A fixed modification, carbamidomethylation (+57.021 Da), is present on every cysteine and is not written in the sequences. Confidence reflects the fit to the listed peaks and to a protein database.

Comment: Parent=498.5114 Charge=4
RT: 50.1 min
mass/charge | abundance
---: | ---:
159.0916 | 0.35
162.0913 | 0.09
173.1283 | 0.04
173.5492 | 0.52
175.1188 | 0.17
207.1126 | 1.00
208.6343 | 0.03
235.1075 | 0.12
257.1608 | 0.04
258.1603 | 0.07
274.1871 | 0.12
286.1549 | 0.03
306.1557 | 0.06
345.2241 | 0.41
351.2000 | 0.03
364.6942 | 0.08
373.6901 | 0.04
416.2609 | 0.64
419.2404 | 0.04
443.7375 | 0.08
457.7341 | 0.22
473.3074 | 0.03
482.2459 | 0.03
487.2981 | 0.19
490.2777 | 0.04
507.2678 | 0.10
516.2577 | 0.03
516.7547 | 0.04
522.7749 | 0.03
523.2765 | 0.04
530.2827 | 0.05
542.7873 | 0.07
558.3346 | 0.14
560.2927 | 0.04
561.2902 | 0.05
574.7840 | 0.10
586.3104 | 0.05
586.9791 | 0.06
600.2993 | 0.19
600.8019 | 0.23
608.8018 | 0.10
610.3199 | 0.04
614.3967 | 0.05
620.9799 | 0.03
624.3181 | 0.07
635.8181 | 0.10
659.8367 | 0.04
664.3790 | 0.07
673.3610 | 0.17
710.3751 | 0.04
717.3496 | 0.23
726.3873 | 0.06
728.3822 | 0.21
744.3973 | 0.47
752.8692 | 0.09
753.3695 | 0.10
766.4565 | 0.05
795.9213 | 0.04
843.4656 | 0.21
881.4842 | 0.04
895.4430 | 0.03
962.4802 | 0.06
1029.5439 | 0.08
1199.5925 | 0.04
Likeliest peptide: SFPAHLATHWVADAAAAVR [very strong, 99%]
PTMs: none; Chemical formula: C91H135N27O24; Calculated mass: 1990.0173 Da; Mass error: -0.4 ppm; Organism: Mus musculus; Neutral mass: 1990.016 Da; Order not fixed by the main ion series: S1-F2, P3-A4, L6-H9
Fragment assignments: {"imm. W": 159.0916, "y1": 175.1188, "a2": 207.1126, "y4^2": 208.6343, "b2": 235.1075, "y2-NH3": 257.1608, "int(WV-CO)": 258.1603, "y2": 274.1871, "int(WV)": 286.1549, "int(PAH)": 306.1557, "y3": 345.2241, "y4": 416.2609, "int(PAHL)": 419.2404, "y5": 487.2981, "int(PAHLA)": 490.2777, "y15^3": 530.2827, "y6": 558.3346, "b10^2": 574.7840, "y17^3": 586.3104, "b11^2": 624.3181, "b12^2": 659.8367, "y7": 673.3610, "b13^2": 717.3496, "y14^2": 726.3873, "y8": 744.3973, "b14^2": 752.8692, "b14^2 isotope": 753.3695, "y9": 843.4656, "b9": 962.4802, "y10": 1029.5439}

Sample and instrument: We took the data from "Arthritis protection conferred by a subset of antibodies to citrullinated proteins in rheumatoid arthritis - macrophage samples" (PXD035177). The sample originates from Mus musculus. Conditions of this sample: material: macrophage protein extract; treatment: LPS stimulation overnight; dose: 500 ng/ml LPS; extract: immunoprecipitation with biotinylated monoclonal antibody. Enzyme: trypsin. Acquisition: HCD on Orbitrap Fusion Lumos.